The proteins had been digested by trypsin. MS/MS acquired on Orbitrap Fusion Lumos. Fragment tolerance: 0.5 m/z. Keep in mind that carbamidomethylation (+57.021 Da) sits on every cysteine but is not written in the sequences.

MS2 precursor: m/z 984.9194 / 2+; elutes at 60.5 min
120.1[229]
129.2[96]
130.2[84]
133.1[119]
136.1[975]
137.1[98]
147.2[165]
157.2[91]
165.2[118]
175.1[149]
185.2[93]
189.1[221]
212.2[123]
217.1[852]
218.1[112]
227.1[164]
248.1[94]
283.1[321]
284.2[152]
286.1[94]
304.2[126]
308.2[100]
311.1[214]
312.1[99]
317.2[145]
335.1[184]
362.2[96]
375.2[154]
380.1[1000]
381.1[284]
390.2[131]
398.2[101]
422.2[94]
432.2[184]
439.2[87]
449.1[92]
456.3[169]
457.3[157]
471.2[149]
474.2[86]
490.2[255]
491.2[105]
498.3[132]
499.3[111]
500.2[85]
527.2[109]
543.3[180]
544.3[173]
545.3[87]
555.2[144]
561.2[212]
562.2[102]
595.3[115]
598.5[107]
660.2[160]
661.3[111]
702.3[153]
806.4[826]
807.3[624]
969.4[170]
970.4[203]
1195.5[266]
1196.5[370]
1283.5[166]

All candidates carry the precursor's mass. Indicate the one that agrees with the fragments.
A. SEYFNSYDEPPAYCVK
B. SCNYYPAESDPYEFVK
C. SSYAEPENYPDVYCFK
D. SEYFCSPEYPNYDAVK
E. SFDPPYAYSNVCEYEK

D, peptide SEYFCSPEYPNYDAVK. In terms of matched b and y ions, the counts are 4 for A, 3 for B, 2 for C, 11 for D and 3 for E.

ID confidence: 99%
Peak identities: 120.1 is Imm-F; 136.1 is Imm-Y; 147.2 is y1; 189.1 is a2; 217.1 is b2; 317.2 is y3; 362.2 is b3-H2O; 380.1 is b3; 381.1 is b3 iso1; 432.2 is y4; 527.2 is b4; 595.3 is y5; 598.5 is y10^2+; 806.4 is y7; 969.4 is y8; 1195.5 is y10